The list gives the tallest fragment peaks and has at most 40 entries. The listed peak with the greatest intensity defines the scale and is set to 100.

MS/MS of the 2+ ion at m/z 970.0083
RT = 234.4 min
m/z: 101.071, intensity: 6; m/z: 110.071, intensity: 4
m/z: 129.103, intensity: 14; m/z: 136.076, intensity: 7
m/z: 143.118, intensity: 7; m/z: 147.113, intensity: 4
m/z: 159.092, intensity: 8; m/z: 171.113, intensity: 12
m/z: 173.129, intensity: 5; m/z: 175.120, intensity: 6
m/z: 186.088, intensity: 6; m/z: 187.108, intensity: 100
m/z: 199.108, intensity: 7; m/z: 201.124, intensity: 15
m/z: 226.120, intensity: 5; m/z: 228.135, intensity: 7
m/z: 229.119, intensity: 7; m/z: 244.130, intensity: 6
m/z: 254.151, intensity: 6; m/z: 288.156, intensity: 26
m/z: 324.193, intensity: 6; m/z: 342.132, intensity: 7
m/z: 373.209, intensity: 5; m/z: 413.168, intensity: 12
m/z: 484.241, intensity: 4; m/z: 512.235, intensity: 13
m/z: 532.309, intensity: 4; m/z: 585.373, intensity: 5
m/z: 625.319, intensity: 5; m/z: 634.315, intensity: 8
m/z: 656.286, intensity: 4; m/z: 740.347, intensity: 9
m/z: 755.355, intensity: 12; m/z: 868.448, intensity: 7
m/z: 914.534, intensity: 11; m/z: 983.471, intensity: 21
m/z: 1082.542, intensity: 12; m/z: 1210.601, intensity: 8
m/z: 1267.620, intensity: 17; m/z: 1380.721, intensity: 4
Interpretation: DKPEDAVLDVQGIATVTPA
Assignment confidence: 99%
Theoretical neutral mass: 1937.9946 Da
Precursor mass error: +3.8 ppm
Explained intensity: 78%
Cleavage: one end was not made by the enzyme
Order not fixed by the main ion series: D1-K2, P3-A6, I13-V16, P18-A19
Labelled peaks: 187.11 (y2), 288.16 (y3), 244.13 (b2), 656.29 (b6), 755.36 (b7), 868.45 (b8), 983.47 (b9), 1082.54 (b10), 1210.60 (b11), 1267.62 (b12), 634.32 (b12++), 226.12 (b2-H2O), 143.12 (internal-AV-CO), 171.11 (internal-AV), 173.13 (internal-TV-CO), 186.09 (internal-QG), 199.11 (internal-TP), 201.12 (internal-TV), 228.14 (internal-VQ), 229.12 (internal-LD), 342.13 (internal-PED), 373.21 (internal-ATVT), 413.17 (internal-PEDA), 512.24 (internal-PEDAV), 625.32 (internal-PEDAVL), 101.07 (imm Q)

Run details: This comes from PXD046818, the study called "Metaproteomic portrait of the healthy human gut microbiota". Experimental condition: organism: human gut metagenome; material: feces; clinical group: healthy. Digest: trypsin. Spectra were acquired by HCD fragmentation; the instrument was orbitrap.